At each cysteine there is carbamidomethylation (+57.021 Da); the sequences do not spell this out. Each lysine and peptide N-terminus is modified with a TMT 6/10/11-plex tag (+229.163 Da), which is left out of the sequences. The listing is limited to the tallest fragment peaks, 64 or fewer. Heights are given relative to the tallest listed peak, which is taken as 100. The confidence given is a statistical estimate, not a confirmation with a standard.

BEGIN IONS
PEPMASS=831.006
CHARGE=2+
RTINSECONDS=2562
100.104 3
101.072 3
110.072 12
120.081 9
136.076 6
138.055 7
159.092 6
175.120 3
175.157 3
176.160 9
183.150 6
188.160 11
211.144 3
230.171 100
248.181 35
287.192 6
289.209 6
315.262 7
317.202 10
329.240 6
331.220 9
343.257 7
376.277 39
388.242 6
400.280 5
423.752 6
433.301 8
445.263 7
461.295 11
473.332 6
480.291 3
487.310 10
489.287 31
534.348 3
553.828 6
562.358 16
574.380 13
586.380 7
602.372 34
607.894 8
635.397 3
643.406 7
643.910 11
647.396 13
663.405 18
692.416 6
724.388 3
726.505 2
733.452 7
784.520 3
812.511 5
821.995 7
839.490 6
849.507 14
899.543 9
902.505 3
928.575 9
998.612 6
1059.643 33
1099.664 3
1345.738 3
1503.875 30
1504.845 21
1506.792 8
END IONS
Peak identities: 376.277 [y1+], 562.358 [y2+], 663.405 [y3+], 849.507 [y5+], 1059.643 [y7+], 331.220 [b1+], 388.242 [b2+], 489.287 [b3+], 602.372 [b4+], 812.511 [b6+], 899.543 [b7+], 998.612 [b8+], 1099.664 [b9+], 461.295 [a3+], 574.380 [a4+], 784.520 [a6+], 821.995 [p-H2O++], 159.092 [imm W], 230.171 [cleaved tag]
Match: TGTLPISVTWK, high
Theoretical neutral mass: 1659.9965 Da
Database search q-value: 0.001
Protein's organism: Homo sapiens
Specificity: one end was not made by the enzyme
Order not shown by the fragments: P5-I6

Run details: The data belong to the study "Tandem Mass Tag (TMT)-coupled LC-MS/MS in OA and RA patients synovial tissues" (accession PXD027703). Sample source (organism): Homo sapiens. Protease used: trypsin. Instrument: Q Exactive; fragmentation: HCD.